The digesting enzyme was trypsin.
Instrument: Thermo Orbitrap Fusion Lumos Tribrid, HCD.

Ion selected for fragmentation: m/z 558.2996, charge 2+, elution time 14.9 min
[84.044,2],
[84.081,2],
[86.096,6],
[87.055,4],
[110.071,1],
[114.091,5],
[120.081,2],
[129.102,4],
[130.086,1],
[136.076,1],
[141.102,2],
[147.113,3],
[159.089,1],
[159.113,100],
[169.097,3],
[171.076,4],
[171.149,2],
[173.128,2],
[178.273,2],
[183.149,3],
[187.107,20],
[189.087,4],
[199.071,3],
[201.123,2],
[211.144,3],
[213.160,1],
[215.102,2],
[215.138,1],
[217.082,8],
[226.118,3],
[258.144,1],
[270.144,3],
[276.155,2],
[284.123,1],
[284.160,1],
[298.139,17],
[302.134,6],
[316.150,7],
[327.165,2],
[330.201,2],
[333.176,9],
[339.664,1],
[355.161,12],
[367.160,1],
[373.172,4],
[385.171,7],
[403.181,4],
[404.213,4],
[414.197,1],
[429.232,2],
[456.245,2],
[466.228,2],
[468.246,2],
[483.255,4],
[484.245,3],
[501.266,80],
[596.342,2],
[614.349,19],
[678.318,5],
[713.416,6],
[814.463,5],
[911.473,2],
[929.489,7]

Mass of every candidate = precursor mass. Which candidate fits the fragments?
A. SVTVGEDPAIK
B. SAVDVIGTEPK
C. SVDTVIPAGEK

Option: C; peptide: SVDTVIPAGEK.

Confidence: confident
Explained peaks: y1 = 147.11, y2 = 276.16, y3 = 333.18, y4 = 404.21, y5 = 501.27, y6 = 614.35, y7 = 713.42, y8 = 814.46, y9 = 929.49, b2 = 187.11, b3 = 302.13, b4 = 403.18, y1-H2O = 129.10, y1-NH3 = 130.09, y2-H2O = 258.14, y3-NH3 = 316.15, y5-H2O = 483.26, y6-H2O = 596.34, y9-H2O = 911.47, y9-H2O++ = 456.25, b2-H2O = 169.10, b3-H2O = 284.12, b4-H2O = 385.17, a2 = 159.11, TV-CO internal = 173.13, IP-CO internal = 183.15, DT-CO internal = 189.09, DT-H2O internal = 199.07, TV internal = 201.12, IP internal = 211.14, VI internal = 213.16, VD internal = 215.10, DT internal = 217.08, PAG internal = 226.12, PAGE internal = 355.16, DTVI internal = 429.23, imm(E-H2O) = 84.04, imm(K-NH3) = 84.08, imm(L/I) = 86.10